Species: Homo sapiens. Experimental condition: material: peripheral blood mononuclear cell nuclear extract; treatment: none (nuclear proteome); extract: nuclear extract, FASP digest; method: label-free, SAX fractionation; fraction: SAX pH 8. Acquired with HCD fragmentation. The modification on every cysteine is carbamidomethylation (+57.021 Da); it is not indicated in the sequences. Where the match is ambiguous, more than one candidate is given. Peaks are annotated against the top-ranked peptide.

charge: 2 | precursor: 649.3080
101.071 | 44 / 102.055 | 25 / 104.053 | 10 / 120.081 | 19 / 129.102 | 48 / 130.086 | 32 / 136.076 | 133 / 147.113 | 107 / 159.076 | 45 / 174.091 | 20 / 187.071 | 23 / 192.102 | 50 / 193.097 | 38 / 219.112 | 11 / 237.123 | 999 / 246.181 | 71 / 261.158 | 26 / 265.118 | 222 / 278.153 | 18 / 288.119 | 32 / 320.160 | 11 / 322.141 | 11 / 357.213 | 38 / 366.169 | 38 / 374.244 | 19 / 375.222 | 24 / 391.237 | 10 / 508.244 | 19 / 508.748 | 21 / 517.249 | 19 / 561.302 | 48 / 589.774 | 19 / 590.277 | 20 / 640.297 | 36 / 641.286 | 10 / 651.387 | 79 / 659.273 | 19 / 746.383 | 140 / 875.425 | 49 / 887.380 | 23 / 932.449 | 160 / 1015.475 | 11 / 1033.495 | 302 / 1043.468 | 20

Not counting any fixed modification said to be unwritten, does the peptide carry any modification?
Negative.

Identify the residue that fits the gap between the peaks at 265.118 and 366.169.
The gap is 101.051, which matches threonine (T), residue mass 101.048.

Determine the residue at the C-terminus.
Lysine (K).

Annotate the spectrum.
y1 +K (147.113), y2 +V (246.181), y3 +E (375.222), y4 +W (561.302), y6 +GQ (746.383), y7 +E (875.425), y8 +G (932.449), y9 +T (1033.495), y9++ (517.249), b2 +TY (265.118), b3 +T (366.169), y1-H2O (129.102), y1-NH3 (130.086), y3-H2O (357.213), y9-H2O (1015.475), y9-H2O++ (508.244), y10-H2O++ (589.774), a2 (237.123), parent-H2O++ (640.297), int(TG) (159.076), int(GE) (187.071), int(TGE) (288.119), int(YTG) (322.141), imm Q (101.071), imm E (102.055), imm Y (136.076), y9-H2O++ isotope (508.748), y10-H2O++ isotope (590.277)

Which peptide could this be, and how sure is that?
{"TYTGEGQWEVK": "firm, 99%"}